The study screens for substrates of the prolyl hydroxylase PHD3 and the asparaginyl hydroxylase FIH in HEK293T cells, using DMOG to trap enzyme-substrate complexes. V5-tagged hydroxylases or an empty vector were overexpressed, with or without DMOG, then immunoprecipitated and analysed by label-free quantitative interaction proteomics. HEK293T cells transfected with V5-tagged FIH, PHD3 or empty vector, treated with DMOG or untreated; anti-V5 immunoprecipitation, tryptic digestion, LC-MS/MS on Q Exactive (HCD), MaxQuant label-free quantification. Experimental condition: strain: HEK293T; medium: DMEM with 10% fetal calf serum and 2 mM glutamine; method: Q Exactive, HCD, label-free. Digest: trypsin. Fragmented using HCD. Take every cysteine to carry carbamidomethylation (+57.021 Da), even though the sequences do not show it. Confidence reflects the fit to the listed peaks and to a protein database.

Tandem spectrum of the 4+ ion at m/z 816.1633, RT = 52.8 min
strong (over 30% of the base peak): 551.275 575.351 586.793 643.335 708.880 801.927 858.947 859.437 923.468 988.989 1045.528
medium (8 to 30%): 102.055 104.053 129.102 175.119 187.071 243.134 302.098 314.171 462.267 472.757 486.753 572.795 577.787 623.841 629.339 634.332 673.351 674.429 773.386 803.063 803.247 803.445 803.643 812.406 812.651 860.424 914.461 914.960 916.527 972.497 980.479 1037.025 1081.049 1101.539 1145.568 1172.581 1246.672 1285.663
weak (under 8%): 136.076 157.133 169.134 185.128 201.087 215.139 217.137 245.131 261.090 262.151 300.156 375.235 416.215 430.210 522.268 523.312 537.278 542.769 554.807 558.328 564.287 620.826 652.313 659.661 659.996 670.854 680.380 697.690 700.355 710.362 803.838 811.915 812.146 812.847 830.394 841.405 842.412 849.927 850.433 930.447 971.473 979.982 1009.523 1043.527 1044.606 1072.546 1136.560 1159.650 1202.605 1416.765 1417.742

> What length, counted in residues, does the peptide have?
A total of 30 residues.

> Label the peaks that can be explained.
988.99 (y18(2+)) | 923.47 (y17(2+)) | 586.79 (b11(2+)) | 643.34 (b12(2+)) | 858.95 (y16(2+)) | 1045.53 (y19(2+)) | 575.35 (y5) | 801.93 (y15(2+)) | 551.28 (b10(2+)) | 1081.05 (y20(2+)) | 462.27 (y4) | 1172.58 (b11) | 914.96 (y17-NH3(2+)) | 486.75 (b9(2+)) | 980.48 (y18-NH3(2+)) | 673.35 (b6) | 972.50 (b9) | 914.46 (y17-H2O(2+)) | 243.13 (internal-EL) | 1145.57 (y21(2+)) | 129.10 (b2(2+)) | 1101.54 (b10) | 916.53 (y8) | 1285.66 (b12) | 623.84 (y11(2+)) | 577.79 (b11-H2O(2+)) | 314.17 (internal-LEA) | 102.06 (immonium E) | 104.05 (immonium M) | 1246.67 (y11) | 302.10 (internal-DGE) | 1037.03 (y19-NH3(2+)) | 187.07 (internal-GE) | 175.12 (y1) | 634.33 (b12-H2O(2+)) | 1416.77 (y13) | 850.43 (y16-NH3(2+)) | 262.15 (y2) | 217.14 (internal-LM-CO) | 1072.55 (y20-NH3(2+)) | 261.09 (internal-ME) | 558.33 (b5) | 830.39 (b15(2+)) | 430.21 (b8(2+)) | 201.09 (internal-EA) | 660.00 (y18(3+) iso1) | 157.13 (internal-AL-CO) | 375.24 (y3) | 215.14 (internal-EL-CO) | 979.98 (y18-H2O(2+)) | 185.13 (internal-AL) | 300.16 (internal-GEL) | 842.41 (b8-H2O iso1) | 1044.61 (y9) | 841.41 (b8-H2O) | 659.66 (y18(3+)) | 1159.65 (y10) | 245.13 (internal-LM) | 680.38 (y12(2+)) | 1136.56 (y21-H2O(2+))

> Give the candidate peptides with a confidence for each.
KKDSVDGELEALMENGEGLSDKNQVLSLSR (99%)

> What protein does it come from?
Histone-lysine N-methyltransferase SETD2 (SETD2, Q9BYW2), residues 1711 to 1740.

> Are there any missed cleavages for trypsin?
Uncut after K1, K2 and K22; total 3.

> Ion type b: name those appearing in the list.
b2, b5, b6, b8, b9, b10, b11, b12 and b15.

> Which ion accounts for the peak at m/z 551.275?
At m/z 551.275 the ion is b10(2+), which denotes the first 10 residues (KKDSVDGELE), charge 2+.